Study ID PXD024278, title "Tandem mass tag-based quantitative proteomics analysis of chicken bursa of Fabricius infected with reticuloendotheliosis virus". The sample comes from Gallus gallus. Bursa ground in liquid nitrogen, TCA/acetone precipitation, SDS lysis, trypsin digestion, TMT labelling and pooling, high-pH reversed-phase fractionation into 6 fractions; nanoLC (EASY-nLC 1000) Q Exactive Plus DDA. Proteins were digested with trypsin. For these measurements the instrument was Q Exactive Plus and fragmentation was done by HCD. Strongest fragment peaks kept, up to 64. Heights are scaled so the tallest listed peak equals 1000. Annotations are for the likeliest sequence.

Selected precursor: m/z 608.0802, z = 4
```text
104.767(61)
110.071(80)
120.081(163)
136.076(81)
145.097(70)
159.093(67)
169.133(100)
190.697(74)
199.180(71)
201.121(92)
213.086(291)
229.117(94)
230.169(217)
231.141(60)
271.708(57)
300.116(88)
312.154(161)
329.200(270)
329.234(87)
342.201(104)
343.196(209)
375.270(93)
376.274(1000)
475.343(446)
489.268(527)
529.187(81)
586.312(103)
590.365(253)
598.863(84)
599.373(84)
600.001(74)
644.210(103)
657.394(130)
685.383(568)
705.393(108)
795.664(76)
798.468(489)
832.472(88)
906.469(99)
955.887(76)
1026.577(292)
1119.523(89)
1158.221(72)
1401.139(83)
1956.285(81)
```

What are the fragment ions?
201.121 int. ID-28; 213.086 int. PD; 229.117 int. ID; 230.169 tag ion; 300.116 int. PDS; 329.234 b_1; 342.201 int. LID; 376.274 y_1; 475.343 y_2; 489.268 b_2; 529.187 int. PDSND; 586.312 b_3; 590.365 y_3; 644.210 int. PDSNDD; 657.394 a_4; 685.383 b_4; 705.393 y_4; 798.468 b_5; 906.469 y_6; 1026.577 b_7

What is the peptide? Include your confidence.
[TMT6plex]-VC[Carbamidomethyl]PVLIDLTAPDSNDDVK[TMT6plex] (almost certain)

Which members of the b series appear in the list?
b1, b2, b3, b4, b5 and b7.

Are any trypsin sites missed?
None present.

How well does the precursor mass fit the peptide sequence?
The calculated m/z equals 608.0804; accordingly, the error equals -0.3 ppm.

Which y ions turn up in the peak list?
y1, y2, y3, y4 and y6.